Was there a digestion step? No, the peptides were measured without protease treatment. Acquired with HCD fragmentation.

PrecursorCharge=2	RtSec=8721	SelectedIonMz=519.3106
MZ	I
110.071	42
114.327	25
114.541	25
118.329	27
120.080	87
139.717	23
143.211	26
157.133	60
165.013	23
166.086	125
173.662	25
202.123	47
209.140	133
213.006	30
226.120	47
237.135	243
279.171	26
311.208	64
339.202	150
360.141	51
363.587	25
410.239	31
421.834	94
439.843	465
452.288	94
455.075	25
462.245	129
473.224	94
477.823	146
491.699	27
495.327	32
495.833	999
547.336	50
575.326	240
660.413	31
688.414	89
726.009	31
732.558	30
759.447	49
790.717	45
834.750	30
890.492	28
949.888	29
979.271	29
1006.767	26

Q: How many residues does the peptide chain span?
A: Number of residues: 10.

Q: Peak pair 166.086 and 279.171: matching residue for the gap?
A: Observed 113.085, residue mass 113.084, matched to leucine or isoleucine (L/I).

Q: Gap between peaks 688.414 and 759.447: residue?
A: Peak-to-peak difference 71.033; matches alanine (A), residue mass 71.037.

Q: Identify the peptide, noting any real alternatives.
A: HVPAGLLALF
Chance of being right: 99%

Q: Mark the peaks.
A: 166.086 y1+; 279.171 y2+; 237.135 b2+; 462.245 b5+; 575.326 b6+; 688.414 b7+; 759.447 b8+; 209.140 a2+; 547.336 a6+; 660.413 a7+; 226.120 int(PAG); 339.202 int(PAGL); 452.288 int(PAGLL); 110.071 imm H; 120.080 imm F

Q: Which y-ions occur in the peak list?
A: y1 and y2.

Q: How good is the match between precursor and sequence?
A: The mass error is -0.3 ppm, as the calculated m/z is 519.3108.